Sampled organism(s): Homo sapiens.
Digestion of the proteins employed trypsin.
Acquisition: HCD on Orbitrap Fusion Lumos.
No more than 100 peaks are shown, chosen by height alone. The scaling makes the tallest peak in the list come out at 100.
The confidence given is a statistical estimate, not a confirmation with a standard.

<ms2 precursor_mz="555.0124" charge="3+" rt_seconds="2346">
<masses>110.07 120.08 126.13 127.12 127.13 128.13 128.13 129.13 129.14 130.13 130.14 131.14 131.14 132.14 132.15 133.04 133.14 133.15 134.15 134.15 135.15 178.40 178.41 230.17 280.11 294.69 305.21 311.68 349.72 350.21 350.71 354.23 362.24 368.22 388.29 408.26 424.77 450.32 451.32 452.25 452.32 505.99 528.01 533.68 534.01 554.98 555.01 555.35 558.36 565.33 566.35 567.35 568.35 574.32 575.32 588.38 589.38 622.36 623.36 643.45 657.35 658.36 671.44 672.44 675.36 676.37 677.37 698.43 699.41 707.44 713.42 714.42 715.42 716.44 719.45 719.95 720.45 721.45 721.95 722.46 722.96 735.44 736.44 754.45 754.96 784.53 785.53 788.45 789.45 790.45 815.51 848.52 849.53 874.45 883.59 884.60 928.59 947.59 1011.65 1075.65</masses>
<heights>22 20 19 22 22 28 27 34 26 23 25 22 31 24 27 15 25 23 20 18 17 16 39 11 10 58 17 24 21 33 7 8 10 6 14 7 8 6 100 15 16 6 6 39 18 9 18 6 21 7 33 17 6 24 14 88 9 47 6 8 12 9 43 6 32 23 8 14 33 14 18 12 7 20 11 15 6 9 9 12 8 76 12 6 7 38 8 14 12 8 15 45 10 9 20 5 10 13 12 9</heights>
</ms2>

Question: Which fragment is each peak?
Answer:
- 451.32: y(1) +K[+304.2071]
- 588.38: y(2) +H
- 294.69: y(2)^2+
- 716.44: y(3) +Q
- 815.51: y(4) +V
- 408.26: y(4)^2+
- 928.59: y(5) +L
- 452.25: b(1) +[+304.2071]-M[+15.9949]
- 565.33: b(2) +L
- 622.36: b(3) +G
- 735.44: b(4) +I
- 848.52: b(5) +L
- 947.59: b(6) +V
- 1075.65: b(7) +Q
- 698.43: y(3)-18
- 699.41: y(3)-17
- 350.21: y(3)-17^2+
- 558.36: b(3)-64
- 671.44: b(4)-64
- 784.53: b(5)-64
- 883.59: b(6)-64
- 1011.65: b(7)-64
- 707.44: a(4)
- 533.68: p-64^3+
- 555.01: p^3+
- 110.07: imm(H)
- 305.21: cleaved tag
- 126.13: reporter ion
- 127.12: reporter ion
- 127.13: reporter ion
- 128.13: reporter ion
- 128.13: reporter ion
- 129.13: reporter ion
- 129.14: reporter ion
- 130.13: reporter ion
- 130.14: reporter ion
- 131.14: reporter ion
- 131.14: reporter ion
- 132.14: reporter ion
- 132.15: reporter ion
- 133.14: reporter ion
- 133.15: reporter ion
- 134.15: reporter ion
- 134.15: reporter ion
- 135.15: reporter ion
- 350.71: y(3)-17^2+ M+1
- 452.32: y(1) M+1
- 534.01: p-64^3+ M+1
- 555.35: p^3+ M+1
- 589.38: y(2) M+1
- 623.36: b(3) M+1
- 672.44: b(4)-64 M+1
- 736.44: b(4) M+1
- 785.53: b(5)-64 M+1
- 849.53: b(5) M+1
- 884.60: b(6)-64 M+1

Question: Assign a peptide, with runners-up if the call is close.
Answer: [+304.2071]-M[+15.9949]LGILVQHK[+304.2071]
Probability correct: 99%

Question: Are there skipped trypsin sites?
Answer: Missed cleavages: none.

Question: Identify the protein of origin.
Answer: D-glutamate cyclase, mitochondrial (DGLUCY, Q7Z3D6), residues 571 to 579.

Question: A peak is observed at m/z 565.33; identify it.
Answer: m/z 565.33 is labelled b(2), which refers to the first 2 residues (ML), charge 1+.

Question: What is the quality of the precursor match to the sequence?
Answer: +0.4 ppm, based on a calculated m/z of 555.0122.